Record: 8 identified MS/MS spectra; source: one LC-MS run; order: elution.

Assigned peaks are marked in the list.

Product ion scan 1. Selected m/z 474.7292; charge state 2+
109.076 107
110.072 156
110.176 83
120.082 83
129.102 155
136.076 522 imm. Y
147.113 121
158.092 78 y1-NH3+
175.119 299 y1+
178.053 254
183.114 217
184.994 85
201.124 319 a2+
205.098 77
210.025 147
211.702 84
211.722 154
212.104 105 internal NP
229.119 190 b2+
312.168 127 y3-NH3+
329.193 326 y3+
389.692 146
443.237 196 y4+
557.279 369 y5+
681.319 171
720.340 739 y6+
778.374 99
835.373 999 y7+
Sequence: IDYNNPGR (confidence 0.99)
Modified residues: none; Monoisotopic mass: 947.4461 Da; Precursor neutral mass: 947.444 Da

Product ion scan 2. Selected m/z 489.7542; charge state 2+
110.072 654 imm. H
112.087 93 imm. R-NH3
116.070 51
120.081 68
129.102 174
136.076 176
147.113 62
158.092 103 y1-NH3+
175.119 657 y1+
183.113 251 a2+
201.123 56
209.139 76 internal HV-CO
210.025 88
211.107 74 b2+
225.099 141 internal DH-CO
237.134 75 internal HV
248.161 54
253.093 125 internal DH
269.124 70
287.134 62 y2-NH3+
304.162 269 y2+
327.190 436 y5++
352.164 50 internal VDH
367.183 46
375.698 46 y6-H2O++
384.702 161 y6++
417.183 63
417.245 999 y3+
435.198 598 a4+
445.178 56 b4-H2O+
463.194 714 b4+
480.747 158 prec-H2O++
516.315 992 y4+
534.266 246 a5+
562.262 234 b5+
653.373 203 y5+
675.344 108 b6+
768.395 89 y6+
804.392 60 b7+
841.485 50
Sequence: [Gln->pyro-Glu]-QVDHVIER (confidence 0.99)
Modified residues: cyclisation to pyroglutamate on the N-terminus; Monoisotopic mass: 977.4930 Da; Precursor neutral mass: 977.494 Da

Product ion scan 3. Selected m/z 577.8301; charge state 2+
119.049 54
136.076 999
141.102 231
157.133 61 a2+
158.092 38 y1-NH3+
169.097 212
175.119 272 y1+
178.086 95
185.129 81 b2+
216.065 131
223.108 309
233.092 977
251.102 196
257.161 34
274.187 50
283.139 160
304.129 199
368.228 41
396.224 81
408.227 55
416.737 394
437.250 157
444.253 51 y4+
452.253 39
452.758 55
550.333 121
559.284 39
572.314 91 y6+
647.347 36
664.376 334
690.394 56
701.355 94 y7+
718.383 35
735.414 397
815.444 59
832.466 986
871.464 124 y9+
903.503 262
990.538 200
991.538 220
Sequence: ALVGLEGAPATR (confidence 0.90)
Modified residues: none; Monoisotopic mass: 1153.6455 Da; Species: Rattus norvegicus; Precursor neutral mass: 1153.646 Da
Another precursor seems to contribute: YSAPANLYVR (2+), giving 251.102 is b2+ | 274.187 is y2+ | 437.250 is y3+ | 550.333 is y4+ | 664.376 is y5+ | 735.414 is y6+ | 832.466 is y7+ | 903.503 is y8+ | 990.538 is y9+

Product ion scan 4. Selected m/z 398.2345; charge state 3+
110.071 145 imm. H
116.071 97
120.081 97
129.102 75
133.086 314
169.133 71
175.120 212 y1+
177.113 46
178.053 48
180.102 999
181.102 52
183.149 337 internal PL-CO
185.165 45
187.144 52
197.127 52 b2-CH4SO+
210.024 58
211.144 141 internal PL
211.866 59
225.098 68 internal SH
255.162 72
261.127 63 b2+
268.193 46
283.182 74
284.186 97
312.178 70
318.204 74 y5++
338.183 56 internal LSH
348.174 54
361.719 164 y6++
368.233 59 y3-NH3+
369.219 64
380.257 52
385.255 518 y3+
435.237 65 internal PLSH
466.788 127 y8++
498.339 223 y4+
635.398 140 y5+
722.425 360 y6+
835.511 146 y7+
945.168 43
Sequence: LM[Oxidation]PLSHLPLR (confidence 0.99)
Modified residues: oxidation on M2; Monoisotopic mass: 1191.6798 Da; Precursor neutral mass: 1191.682 Da

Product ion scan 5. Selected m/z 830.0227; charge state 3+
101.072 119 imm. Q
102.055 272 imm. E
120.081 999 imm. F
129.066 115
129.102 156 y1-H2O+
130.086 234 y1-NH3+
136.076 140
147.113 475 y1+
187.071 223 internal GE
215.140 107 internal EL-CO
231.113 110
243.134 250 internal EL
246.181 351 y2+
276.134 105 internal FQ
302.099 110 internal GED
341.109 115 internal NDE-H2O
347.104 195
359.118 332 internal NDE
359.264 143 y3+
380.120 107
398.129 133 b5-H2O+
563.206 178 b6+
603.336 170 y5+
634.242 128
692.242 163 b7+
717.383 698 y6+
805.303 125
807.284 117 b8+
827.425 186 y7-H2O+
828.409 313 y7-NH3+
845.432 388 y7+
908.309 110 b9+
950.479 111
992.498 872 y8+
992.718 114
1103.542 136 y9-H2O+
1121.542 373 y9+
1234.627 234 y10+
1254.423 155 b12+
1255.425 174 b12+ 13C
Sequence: GGGEDFEDTC[Carbamidomethyl]GELEFQNDEIVK (confidence 0.99)
Modified residues: carbamidomethylation on C10; Monoisotopic mass: 2487.0384 Da; Precursor neutral mass: 2487.046 Da

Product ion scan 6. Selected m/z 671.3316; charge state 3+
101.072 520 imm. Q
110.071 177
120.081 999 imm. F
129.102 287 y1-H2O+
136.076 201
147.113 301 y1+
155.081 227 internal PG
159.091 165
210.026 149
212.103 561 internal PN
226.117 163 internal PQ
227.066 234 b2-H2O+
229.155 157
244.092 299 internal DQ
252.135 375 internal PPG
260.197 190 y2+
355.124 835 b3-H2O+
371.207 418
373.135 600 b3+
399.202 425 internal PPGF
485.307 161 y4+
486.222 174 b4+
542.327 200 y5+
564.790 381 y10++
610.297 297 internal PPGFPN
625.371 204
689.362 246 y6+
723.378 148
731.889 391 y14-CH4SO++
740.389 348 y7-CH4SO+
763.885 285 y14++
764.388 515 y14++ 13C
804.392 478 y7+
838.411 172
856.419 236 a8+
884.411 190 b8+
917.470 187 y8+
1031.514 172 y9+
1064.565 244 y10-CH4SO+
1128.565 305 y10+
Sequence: EDQLPPGFPNIDM[Oxidation]GPQLK (confidence 0.99)
Modified residues: oxidation on M13; Monoisotopic mass: 2010.9721 Da; Precursor neutral mass: 2010.973 Da

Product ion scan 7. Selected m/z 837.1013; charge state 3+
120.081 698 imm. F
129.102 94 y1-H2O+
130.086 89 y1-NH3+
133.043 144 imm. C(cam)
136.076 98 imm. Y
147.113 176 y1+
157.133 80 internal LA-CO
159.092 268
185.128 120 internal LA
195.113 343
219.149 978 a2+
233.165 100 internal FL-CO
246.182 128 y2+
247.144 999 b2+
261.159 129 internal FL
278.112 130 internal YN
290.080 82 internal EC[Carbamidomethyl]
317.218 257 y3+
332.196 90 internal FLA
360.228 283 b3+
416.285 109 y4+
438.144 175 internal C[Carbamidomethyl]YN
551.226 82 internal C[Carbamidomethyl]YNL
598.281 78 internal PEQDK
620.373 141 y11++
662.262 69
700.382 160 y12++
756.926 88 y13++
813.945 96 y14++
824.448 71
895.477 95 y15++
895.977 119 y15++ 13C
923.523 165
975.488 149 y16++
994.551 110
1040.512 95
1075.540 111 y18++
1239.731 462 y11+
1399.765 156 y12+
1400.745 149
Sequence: VFLAEC[Carbamidomethyl]YNLC[Carbamidomethyl]PEQDKILVAVK (confidence 0.99)
Modified residues: carbamidomethylation on C6 and carbamidomethylation on C10; Monoisotopic mass: 2508.2757 Da; Precursor neutral mass: 2508.282 Da

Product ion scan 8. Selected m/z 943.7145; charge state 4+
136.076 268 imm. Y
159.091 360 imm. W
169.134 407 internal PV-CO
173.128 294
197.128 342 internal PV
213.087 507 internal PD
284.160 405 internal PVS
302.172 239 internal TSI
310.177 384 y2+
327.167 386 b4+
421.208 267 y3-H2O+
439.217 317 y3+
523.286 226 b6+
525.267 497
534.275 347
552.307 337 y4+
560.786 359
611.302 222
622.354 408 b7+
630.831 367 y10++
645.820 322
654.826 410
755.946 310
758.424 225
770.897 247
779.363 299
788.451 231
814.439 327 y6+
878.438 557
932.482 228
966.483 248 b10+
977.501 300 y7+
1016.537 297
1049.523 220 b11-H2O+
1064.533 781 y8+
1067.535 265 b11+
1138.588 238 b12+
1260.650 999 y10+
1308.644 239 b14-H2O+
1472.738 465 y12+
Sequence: APGTPVVTENTATSITVTWDSGNPDPVSYYVIEYK (confidence 0.90)
Modified residues: none; Monoisotopic mass: 3770.8203 Da; Precursor neutral mass: 3770.829 Da

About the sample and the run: Organisms in this study: Mus musculus and Rattus norvegicus. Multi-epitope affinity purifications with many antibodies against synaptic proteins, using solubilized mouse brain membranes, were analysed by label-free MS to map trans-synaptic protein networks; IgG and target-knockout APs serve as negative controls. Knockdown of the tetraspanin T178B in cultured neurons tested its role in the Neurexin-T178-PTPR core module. The proteins underwent trypsin digestion.